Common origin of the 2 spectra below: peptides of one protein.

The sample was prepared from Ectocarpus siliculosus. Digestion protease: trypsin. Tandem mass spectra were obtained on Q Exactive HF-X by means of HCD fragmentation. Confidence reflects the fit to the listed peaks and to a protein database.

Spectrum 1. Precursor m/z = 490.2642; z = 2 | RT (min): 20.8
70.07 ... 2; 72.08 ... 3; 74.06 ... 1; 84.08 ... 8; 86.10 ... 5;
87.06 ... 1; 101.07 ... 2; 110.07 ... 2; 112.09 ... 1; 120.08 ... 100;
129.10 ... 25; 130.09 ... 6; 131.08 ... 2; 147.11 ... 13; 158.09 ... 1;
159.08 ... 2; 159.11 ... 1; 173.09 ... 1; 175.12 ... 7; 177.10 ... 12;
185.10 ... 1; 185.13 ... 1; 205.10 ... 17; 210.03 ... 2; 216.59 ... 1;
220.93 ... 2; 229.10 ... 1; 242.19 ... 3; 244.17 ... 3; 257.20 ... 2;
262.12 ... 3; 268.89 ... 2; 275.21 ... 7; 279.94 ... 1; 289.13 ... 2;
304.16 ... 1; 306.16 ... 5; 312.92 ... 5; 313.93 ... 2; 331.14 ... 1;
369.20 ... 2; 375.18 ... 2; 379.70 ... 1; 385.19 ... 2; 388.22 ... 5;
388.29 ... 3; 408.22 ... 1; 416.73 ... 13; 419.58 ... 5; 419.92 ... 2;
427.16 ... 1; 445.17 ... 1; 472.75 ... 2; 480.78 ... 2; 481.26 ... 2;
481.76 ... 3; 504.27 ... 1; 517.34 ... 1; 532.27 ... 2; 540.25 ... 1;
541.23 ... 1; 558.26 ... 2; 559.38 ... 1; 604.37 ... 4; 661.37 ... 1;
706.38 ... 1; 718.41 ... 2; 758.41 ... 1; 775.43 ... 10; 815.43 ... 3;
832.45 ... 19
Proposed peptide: FGGNSELKK (confidence 99%)
Annotation: {"imm(K-NH3)": 84.08, "imm(L/I)": 86.10, "imm(N)": 87.06, "imm(F)": 120.08, "y1-H2O": 129.10, "y1-NH3": 130.09, "y1": 147.11, "a2": 177.10, "b2": 205.10, "int GGN": 229.10, "int LK": 242.19, "y2-H2O": 257.20, "b3": 262.12, "y2": 275.21, "y7-NH3++": 379.70, "y7++": 388.22, "y3": 388.29, "y8++": 416.73, "parent-H2O++": 481.26, "parent-NH3++": 481.76, "y4": 517.34, "y5": 604.37, "y6": 718.41, "y7-NH3": 758.41, "y7": 775.43, "y8-NH3": 815.43, "y8": 832.45}

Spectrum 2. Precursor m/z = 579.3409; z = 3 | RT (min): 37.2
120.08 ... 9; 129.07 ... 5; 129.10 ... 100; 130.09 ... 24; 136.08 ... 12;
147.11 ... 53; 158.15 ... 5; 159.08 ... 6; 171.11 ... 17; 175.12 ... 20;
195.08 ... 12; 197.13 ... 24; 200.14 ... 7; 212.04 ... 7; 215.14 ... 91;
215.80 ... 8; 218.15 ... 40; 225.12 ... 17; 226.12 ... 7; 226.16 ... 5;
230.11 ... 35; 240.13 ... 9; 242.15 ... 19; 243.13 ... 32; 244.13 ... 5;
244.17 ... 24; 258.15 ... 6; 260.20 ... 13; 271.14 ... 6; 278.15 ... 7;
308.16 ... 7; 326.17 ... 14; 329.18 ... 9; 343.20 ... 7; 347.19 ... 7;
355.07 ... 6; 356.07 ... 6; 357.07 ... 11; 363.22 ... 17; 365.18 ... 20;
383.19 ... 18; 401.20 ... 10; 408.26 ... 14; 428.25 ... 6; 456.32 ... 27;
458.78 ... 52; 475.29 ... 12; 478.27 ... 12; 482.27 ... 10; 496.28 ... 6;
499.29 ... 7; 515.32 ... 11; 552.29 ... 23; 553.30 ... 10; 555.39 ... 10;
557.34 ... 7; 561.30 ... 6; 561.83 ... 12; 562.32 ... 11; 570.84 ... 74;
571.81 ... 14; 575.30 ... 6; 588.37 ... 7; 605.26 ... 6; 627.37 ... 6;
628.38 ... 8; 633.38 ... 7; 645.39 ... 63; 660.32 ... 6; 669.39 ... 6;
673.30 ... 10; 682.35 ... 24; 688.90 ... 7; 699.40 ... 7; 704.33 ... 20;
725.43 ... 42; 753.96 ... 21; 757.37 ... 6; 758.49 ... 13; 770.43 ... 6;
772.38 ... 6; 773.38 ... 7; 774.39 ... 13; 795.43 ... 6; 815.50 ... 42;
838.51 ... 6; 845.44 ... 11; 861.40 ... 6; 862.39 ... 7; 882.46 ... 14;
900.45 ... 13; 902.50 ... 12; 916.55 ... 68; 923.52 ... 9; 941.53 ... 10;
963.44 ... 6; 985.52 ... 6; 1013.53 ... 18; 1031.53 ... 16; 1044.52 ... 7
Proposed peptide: TQLQLADKLPAGQKPK (confidence 99%)
Annotation: {"y1-H2O": 129.10, "y1-NH3": 130.09, "y1": 147.11, "y2-H2O": 226.16, "b2": 230.11, "y4-NH3++": 242.15, "y2": 244.17, "b3-NH3": 326.17, "b3": 343.20, "y7++": 363.22, "y9-NH3++": 475.29, "y5": 557.34, "y6": 628.38, "y12++": 633.38, "y13-NH3++": 688.90, "y7": 725.43, "y14++": 753.96, "y8": 838.51}
Looks chimeric with: NWRDTVTSNTEDAPK (3+), giving y6 660.32, b5 673.30, b6 772.38, y8 861.40

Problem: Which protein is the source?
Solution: Uncharacterized protein (Esi_0046_0111, D7G1Z4).

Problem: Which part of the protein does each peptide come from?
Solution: TQLQLADKLPAGQKPK (34-49), FGGNSELKK (88-96).

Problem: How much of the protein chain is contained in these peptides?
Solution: 9% (25 of 292 residues).